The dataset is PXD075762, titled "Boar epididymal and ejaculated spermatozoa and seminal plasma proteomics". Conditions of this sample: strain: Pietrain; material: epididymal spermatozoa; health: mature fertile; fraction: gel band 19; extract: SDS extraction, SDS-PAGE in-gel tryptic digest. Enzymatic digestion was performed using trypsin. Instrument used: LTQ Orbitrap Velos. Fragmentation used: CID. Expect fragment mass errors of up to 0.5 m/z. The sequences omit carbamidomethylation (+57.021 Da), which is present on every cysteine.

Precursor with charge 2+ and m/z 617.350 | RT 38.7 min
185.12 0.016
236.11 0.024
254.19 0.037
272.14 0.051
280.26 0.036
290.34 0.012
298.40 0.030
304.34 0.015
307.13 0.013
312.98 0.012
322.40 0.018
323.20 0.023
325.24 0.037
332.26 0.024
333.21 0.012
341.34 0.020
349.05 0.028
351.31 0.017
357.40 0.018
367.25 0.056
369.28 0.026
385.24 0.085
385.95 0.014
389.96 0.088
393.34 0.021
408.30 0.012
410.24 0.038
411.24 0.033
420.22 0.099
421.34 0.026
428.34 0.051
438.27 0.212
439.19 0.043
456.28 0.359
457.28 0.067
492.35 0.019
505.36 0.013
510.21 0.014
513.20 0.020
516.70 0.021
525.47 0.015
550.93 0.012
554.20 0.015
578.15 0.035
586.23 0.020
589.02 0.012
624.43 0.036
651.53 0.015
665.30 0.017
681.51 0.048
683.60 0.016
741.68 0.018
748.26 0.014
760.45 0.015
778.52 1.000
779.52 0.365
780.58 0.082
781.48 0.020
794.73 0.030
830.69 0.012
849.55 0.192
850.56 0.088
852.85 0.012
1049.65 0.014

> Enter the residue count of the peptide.
It contains 13 residues.

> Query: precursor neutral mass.
From (m/z − 1.00728) × 2 we get 1232.685 Da.

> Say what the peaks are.
624.43 y6; 681.51 y7; 778.52 y8; 389.96 y8++; 849.55 y9; 272.14 b3; 254.19 b3-H2O; 438.27 b5-H2O; 428.34 a5; 385.24 b4 or y3; 456.28 b5 or y4; 439.19 b5-H2O 13C; 779.52 y8 13C; 850.56 y9 13C

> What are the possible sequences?
SPSLAPGPAAPIR (0.99)

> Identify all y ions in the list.
y6, y7, y8 and y9.